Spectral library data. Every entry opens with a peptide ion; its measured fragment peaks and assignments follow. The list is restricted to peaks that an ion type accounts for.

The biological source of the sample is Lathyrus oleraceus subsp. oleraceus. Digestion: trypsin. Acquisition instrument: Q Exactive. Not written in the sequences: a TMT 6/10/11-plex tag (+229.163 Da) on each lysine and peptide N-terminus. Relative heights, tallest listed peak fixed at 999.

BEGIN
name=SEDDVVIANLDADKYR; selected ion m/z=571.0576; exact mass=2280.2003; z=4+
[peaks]
* 157.134|30 internal-IA-28
* 175.119|68 y(1)
* 185.129|21 internal-IA
* 186.087|41 internal-AN
* 230.170|121 cleaved tag
* 299.171|24 internal-IAN
* 317.202|26 b(1)
* 446.245|46 b(2)
* 561.272|130 b(3)
* 658.288|21 b(4)-18
* 676.299|999 b(4)
* 695.441|252 y(3)
* 747.371|47 a(5)
* 775.367|326 b(5)
* 846.443|24 a(6)
* 874.436|137 b(6)
* 881.504|249 y(5)
* 979.505|39 y(6)-17
* 996.533|93 y(6)
* 1109.617|65 y(7)
* 1223.663|154 y(8)
* 1277.677|34 y(9)-17
* 1294.692|313 y(9)
* 1407.781|181 y(10)
* 1506.847|42 y(11)
END
Reliability: confident, 99%

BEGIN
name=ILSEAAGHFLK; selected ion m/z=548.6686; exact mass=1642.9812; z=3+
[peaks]
* 110.072|999 imm(H)
* 120.081|117 imm(F)
* 167.093|133 internal-GH-28
* 195.088|112 internal-GH
* 230.170|613 cleaved tag
* 257.140|90 internal-HF-28
* 285.135|72 internal-HF
* 315.259|126 a(1)
* 342.156|35 internal-GHF
* 343.254|272 b(1)
* 376.276|533 y(1)
* 456.338|182 b(2)
* 489.360|651 y(2)
* 504.790|29 b(8)^2+
* 525.362|75 b(3)-18
* 543.371|193 b(3)
* 636.428|630 y(3)
* 644.417|108 a(4)
* 654.403|66 b(4)-18
* 672.413|584 b(4)
* 715.456|77 a(5)
* 743.450|576 b(5)
* 773.492|80 y(4)
* 786.494|42 a(6)
* 814.487|360 b(6)
* 830.515|44 y(5)
* 871.509|586 b(7)
END
Reliability: confident, 99%

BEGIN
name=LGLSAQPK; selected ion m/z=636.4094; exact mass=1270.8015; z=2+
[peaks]
* 230.170|999 cleaved tag
* 315.259|172 a(1)
* 343.254|158 b(1)
* 376.276|139 y(1)
* 400.275|230 b(2)
* 473.328|827 y(2)
* 485.365|141 a(3)
* 513.359|171 b(3)
* 572.396|40 a(4)
* 582.381|60 b(4)-18
* 584.360|101 y(3)-17
* 600.391|269 b(4)
* 643.434|54 a(5)
* 653.417|47 b(5)-18
* 671.429|267 b(5)
* 759.454|72 y(5)
* 771.491|126 a(6)
* 799.487|322 b(6)
* 929.561|119 y(7)
* 1271.809|632 precursor
END
Reliability: confident, 99%